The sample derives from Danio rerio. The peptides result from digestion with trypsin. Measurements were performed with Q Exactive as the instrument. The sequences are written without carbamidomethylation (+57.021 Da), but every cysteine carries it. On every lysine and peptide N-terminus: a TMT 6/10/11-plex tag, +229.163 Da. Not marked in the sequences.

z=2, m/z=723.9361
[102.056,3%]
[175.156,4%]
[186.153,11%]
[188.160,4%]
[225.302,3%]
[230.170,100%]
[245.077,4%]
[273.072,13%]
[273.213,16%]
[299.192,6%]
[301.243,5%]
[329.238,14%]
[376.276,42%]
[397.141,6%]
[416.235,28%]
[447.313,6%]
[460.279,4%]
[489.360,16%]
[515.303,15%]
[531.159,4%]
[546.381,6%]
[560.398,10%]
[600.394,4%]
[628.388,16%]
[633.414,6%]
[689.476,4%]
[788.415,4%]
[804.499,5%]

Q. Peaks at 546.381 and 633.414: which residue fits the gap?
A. Gap: 87.033 | Match: serine (S) | Residue mass: 87.032

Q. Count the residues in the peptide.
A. The peptide is 9 residues long.

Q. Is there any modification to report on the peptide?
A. Nope.

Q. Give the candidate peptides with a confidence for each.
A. ADVLWSGIK 0.99

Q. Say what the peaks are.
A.
| m/z | ion |
|---|---|
| 230.170 | tag ion |
| 273.213 | a1 |
| 376.276 | y1 |
| 416.235 | b2 |
| 489.360 | y2 |
| 515.303 | b3 |
| 546.381 | y3 |
| 600.394 | a4 |
| 628.388 | b4 |
| 633.414 | y4 |

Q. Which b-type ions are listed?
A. b2, b3 and b4.

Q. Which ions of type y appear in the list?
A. y1, y2, y3 and y4.

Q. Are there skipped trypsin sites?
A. None present.